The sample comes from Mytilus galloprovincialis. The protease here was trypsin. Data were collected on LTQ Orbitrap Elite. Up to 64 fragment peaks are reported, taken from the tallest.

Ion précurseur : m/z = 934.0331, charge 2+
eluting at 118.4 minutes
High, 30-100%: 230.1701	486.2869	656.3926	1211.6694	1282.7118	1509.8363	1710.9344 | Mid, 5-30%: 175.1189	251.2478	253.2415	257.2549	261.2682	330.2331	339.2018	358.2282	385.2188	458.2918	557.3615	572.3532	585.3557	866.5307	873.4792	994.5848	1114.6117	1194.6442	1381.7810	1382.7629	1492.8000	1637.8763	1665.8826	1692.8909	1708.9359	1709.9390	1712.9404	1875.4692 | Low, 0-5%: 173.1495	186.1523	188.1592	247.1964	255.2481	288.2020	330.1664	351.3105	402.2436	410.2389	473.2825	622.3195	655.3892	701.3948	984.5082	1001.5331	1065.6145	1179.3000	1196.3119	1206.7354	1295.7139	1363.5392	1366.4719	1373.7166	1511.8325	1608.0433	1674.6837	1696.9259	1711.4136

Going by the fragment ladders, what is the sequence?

The precursor ion (m/z 934.0331, charge 2+) has a neutral mass of 1866.052 Da.

y ladder from the C-terminus, baseline water + proton = 19.018:
y1 175.1189: +156.1011 = R
y2 288.2020: +113.0831 = L/I
y3 402.2436: +114.0416 = N
y4 473.2825: +71.0389 = A
y5 572.3532: +99.0707 = V
y6 701.3948: +129.0416 = E
y8 873.4792: +172.0844 = a gap that fits A + T (order open)
y9 1001.5331: +128.0539 = Q
y10 1114.6117: +113.0786 = L/I
y11 1211.6694: +97.0577 = P
y12 1282.7118: +71.0424 = A
y13 1381.7810: +99.0692 = V
y14 1509.8363: +128.0553 = Q
How far from the last y ion to MH+? 357.22 = Q with the terminal +229.16

With a proton (1.007) as the starting point, the b ladder from the N-terminus reads:
b1 358.2282: +357.2209 = Q with the terminal +229.16
b2 486.2869: +128.0587 = Q
b3 585.3557: +99.0688 = V
b4 656.3926: +71.0369 = A
b6 866.5307: +210.1381 = a gap that fits L/I + P (order open)
b7 994.5848: +128.0541 = Q
b8 1065.6145: +71.0297 = A
b10 1295.7139: +230.0994 = a gap that fits E + T, or M + V (order open)

b 1065.6145 plus y 701.3948 differs from the neutral mass plus two protons by 101.06 = T

Calculated mass 1866.053 Da; matched peptide (+229.16)-QQVAPLQATEVANIR. Note that the steps do not separate L from I.

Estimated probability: 0.99
Ions assigned:
1211.6694 → y11
1282.7118 → y12
486.2869 → b2
656.3926 → b4
1509.8363 → y14
230.1701 → intact tag
358.2282 → b1
585.3557 → b3
1381.7810 → y13
557.3615 → a3
458.2918 → a2
330.2331 → a1
175.1189 → y1
572.3532 → y5
873.4792 → y8
866.5307 → b6
339.2018 → internal PLQ
1114.6117 → y10
994.5848 → b7
1194.6442 → y11-NH3
385.2188 → y3-NH3
1492.8000 → y14-NH3
410.2389 → internal APLQ
1001.5331 → y9
288.2020 → y2
473.2825 → y4
1295.7139 → b10
402.2436 → y3
701.3948 → y6
1065.6145 → b8
330.1664 → internal TEV
984.5082 → y9-NH3